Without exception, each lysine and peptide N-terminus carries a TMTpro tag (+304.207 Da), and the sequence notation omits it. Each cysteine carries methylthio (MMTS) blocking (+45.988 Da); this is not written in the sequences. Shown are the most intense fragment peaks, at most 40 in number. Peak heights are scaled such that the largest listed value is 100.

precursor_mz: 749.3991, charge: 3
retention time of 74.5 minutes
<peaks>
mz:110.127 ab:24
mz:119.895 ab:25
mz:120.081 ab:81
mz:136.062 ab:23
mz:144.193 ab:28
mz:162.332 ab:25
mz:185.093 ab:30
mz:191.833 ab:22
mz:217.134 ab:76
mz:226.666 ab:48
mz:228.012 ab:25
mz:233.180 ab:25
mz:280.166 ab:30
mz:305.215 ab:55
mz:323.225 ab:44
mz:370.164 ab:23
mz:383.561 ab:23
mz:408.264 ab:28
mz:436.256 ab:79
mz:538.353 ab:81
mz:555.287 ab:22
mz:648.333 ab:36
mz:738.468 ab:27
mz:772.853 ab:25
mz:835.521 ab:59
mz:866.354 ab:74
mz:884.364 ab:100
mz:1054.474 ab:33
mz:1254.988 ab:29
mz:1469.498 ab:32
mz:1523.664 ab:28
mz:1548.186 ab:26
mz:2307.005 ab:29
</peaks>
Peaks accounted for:
m/z 538.353: y(2)
m/z 738.468: y(4)
m/z 835.521: y(5)
m/z 436.256: b(1)
m/z 648.333: b(3)
m/z 884.364: b(5)
m/z 1054.474: b(7)
m/z 866.354: b(5)-H2O
m/z 408.264: a(1)
m/z 185.093: PS internal
m/z 120.081: immonium F
m/z 305.215: intact tag
Peptide: MPDCSVALPFPSISK [99%]
Mods: only the fixed ones
Chemical formula: C88[13C]14H166N18[15N]4O27S3
Monoisotopic mass: 2245.1806 Da
Precursor error: -2.3 ppm
Bond coverage: 7 of 14
Taxon: Homo sapiens
Measured neutral mass: 2245.175 Da
Residues whose order the peaks leave open: P2-D3, C4-S5, V6-A7, L8-F10, S12-I13, S14-K15

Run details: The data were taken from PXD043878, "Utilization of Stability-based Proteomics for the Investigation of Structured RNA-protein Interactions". Material from Homo sapiens was analysed. For digestion, trypsin was used. The measurements used Orbitrap Exploris 480 as the mass spectrometer and HCD for fragmentation.